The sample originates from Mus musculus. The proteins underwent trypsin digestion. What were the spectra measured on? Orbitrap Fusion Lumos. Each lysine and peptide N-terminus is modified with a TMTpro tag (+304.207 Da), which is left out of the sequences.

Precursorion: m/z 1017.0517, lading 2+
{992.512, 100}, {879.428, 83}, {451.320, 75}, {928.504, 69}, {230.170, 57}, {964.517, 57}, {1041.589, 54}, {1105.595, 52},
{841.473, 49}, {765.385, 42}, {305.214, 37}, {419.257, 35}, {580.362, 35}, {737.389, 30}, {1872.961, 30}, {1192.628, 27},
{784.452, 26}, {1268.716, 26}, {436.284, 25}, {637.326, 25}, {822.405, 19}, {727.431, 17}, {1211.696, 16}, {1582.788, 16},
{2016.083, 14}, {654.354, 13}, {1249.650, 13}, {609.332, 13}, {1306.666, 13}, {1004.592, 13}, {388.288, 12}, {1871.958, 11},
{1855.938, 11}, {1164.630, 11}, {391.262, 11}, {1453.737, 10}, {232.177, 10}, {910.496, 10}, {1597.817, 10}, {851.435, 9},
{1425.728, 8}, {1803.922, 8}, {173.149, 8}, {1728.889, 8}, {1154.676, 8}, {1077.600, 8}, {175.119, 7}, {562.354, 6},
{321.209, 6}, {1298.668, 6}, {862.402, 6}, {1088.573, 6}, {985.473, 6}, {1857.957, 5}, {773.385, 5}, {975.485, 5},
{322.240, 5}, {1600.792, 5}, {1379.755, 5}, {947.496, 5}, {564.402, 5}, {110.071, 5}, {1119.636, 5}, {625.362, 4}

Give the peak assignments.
{"305.214": "intact tag", "391.262": "a1", "419.257": "b1", "451.320": "y1", "562.354": "y2-H2O", "580.362": "y2", "609.332": "a2", "637.326": "b2", "727.431": "y3", "737.389": "a3", "765.385": "b3", "784.452": "y4", "822.405": "b4", "841.473": "y5", "851.435": "a5", "862.402": "b5-NH3", "879.428": "b5", "910.496": "y6-H2O", "928.504": "y6", "964.517": "a6", "975.485": "b6-NH3", "992.512": "b6", "1041.589": "y7", "1077.600": "a7", "1088.573": "b7-NH3", "1105.595": "b7", "1154.676": "y8", "1164.630": "a8", "1192.628": "b8", "1211.696": "y9", "1249.650": "b9", "1268.716": "y10", "1306.666": "b10", "1379.755": "y11-NH3", "1453.737": "b11", "1582.788": "b12", "1597.817": "y12-NH3"}

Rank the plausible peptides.
* NW[Dioxidation]QGGILSGGFEK (90%)

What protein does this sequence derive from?
Pyruvate dehydrogenase phosphatase regulatory subunit, mitochondrial (Pdpr, Q7TSQ8), residues 294 to 306.

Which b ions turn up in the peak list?
b1, b2, b3, b4, b5, b6, b7, b8, b9, b10, b11 and b12.

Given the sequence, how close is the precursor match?
The m/z calculates to 1017.0510, so the error is +0.7 ppm.

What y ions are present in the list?
y1, y2, y3, y4, y5, y6, y7, y8, y9 and y10.